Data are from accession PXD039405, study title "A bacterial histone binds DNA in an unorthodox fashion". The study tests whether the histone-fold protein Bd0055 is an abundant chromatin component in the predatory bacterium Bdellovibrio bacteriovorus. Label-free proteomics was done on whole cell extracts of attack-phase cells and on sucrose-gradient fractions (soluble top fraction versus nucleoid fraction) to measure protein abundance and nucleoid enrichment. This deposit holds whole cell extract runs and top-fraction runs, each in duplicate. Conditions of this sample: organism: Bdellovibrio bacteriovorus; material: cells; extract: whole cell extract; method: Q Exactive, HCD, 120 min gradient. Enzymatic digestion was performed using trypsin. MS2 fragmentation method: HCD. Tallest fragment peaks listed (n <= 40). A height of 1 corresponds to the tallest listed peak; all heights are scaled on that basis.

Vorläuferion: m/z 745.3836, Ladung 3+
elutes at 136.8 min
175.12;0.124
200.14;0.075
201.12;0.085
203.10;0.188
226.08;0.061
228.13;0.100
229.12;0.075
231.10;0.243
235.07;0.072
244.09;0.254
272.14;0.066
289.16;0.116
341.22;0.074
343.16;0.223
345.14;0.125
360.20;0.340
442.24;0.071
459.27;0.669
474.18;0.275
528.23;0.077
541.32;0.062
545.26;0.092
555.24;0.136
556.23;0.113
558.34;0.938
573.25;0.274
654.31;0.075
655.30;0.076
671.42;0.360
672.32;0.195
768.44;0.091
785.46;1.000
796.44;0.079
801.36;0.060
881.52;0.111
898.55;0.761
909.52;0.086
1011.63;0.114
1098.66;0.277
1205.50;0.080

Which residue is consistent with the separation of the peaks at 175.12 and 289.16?
Peak-to-peak difference 114.04; matches asparagine (N), residue mass 114.04.

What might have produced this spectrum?
TENEVVETSM[Oxidation]SLLNLVVANR (prob. 99%)

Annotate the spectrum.
y1 = 175.12 | LN-CO internal = 200.14 | SL internal = 201.12 | a2 = 203.10 | EN-H2O internal = 226.08 | LN internal = 228.13 | EV internal = 229.12 | b2 = 231.10 | SM[Oxidation] internal = 235.07 | EN internal = 244.09 | y2-NH3 = 272.14 | y2 = 289.16 | LLN internal = 341.22 | NEV internal = 343.16 | b3 = 345.14 | y3 = 360.20 | y4-NH3 = 442.24 | y4 = 459.27 | b4 = 474.18 | a5 = 545.26 | b5-H2O = 555.24 | b5-NH3 = 556.23 | y5 = 558.34 | b5 = 573.25 | b6-H2O = 654.31 | y6 = 671.42 | b6 = 672.32 | y7-NH3 = 768.44 | y7 = 785.46 | b7 = 801.36 | y8-NH3 = 881.52 | y8 = 898.55 | y9 = 1011.63 | y10 = 1098.66 | b11-H2O = 1205.50